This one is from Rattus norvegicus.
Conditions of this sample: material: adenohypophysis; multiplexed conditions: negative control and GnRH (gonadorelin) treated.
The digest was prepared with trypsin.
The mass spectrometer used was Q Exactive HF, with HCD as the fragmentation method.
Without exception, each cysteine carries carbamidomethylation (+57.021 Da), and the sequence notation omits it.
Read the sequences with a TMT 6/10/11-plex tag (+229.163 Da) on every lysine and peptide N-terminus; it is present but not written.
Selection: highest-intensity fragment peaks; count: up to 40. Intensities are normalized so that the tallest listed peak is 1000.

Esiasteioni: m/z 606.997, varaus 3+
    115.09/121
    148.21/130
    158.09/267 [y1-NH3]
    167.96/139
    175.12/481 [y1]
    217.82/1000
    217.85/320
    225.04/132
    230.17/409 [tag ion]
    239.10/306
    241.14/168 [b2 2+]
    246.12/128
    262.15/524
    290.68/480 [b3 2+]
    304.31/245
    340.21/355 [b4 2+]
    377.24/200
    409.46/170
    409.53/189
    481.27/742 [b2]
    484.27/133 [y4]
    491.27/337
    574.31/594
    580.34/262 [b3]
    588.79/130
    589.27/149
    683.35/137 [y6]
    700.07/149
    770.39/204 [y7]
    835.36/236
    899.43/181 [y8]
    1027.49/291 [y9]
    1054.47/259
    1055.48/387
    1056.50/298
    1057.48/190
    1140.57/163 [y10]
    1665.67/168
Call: NHVVLQESAQHATR
Match confidence: 0.99
Competing matches: none
Mods: only the fixed ones; Intensity explained: 40%; Bonds covered: 9 of 13; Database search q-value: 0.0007; Organism: Rattus norvegicus; Measured neutral mass: 1817.969 Da; Residues the ladder does not order: N1-H2, A9-Q10, H11-T13